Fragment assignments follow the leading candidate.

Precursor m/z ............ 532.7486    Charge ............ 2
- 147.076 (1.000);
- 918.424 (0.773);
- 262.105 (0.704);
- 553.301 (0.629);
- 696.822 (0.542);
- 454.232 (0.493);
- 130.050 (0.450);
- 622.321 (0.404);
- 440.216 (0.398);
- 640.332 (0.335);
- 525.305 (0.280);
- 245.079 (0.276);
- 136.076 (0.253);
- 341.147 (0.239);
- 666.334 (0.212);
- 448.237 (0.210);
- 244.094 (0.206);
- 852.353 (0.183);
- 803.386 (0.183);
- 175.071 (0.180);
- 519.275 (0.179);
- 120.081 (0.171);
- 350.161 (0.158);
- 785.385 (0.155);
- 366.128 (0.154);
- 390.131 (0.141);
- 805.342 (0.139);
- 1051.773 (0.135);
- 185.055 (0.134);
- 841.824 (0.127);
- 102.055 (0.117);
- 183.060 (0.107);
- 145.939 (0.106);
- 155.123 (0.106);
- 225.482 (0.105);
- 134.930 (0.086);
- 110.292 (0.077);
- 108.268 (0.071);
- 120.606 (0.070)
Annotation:
102.055 imm E
130.050 y1-NH3+
136.076 imm Y
147.076 y1+
244.094 y2-H2O+
245.079 y2-NH3+
262.105 y2+
341.147 int PNE
440.216 int PNEV
454.232 b4+
525.305 a5+
553.301 b5+
622.321 b6-H2O+
640.332 b6+
785.385 b7-H2O+
918.424 b8+
Proposed peptide: LPNEVSYDQ - confident
Molecular formula: C46H69N11O18
Calculated monoisotopic mass: 1063.4822 Da
Mass error: +0.4 ppm
Matched intensity: 65%
Backbone bonds with an ion: 5 of 8
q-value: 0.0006
Organism: Ferrimicrobium acidiphilum
Precursor neutral mass: 1063.483 Da
Specificity: one end was not made by the enzyme
Order taken from the database: L1-E4

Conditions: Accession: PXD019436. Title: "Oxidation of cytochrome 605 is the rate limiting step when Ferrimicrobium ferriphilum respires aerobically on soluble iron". The sample was obtained from Ferrimicrobium acidiphilum DSM 19497. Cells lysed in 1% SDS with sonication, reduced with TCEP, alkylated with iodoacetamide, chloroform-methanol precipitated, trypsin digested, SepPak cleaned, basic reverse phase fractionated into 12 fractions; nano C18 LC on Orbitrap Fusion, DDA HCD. Digestion of the proteins employed trypsin. Instrument used: Orbitrap Fusion. Fragmentation used: HCD.